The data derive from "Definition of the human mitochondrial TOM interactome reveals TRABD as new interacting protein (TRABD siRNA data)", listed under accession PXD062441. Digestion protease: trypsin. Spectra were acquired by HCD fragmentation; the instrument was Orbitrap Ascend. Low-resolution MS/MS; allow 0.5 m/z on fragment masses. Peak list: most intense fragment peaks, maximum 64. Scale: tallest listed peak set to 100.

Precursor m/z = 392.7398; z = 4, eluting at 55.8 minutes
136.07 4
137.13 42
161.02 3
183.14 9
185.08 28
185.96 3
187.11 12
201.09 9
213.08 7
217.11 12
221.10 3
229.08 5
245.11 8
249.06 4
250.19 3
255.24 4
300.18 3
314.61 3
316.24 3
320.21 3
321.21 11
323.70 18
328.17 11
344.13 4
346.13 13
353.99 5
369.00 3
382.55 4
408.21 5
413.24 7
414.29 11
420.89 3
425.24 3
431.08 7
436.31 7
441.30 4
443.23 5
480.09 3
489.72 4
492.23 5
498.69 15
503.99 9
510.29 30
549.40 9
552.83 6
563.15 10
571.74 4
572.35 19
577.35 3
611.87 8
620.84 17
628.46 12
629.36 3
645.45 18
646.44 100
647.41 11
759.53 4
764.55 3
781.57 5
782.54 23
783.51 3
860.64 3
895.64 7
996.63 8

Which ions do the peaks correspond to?
y1-H2O at 137.13 | a3 at 300.18 | y2 at 321.21 | y5^2+ at 323.70 | b3 at 328.17 | y10^3+ at 414.29 | b4 at 425.24 | y3 at 436.31 | y8^2+ at 498.69 | b9^2+ at 510.29 | y4 at 549.40 | b5 or y9^2+ at 572.35 | y10^2+ at 620.84 | y5-H2O at 628.46 | y5 at 646.44 | y5 M+1 at 647.41 | y6-H2O at 764.55 | y6 at 782.54 | y6 M+1 at 783.51 | y7 at 895.64 | y8 at 996.63

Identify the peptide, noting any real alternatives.
VLDPFTIK[Label:13C(6)15N(2)]PLDR[Label:13C(6)15N(4)]K[Label:13C(6)15N(2)]
Match confidence: 0.99

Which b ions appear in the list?
b3, b4 and b9.

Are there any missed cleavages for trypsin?
None present.

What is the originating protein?
Transketolase (TKT, P29401), residues 531 to 543.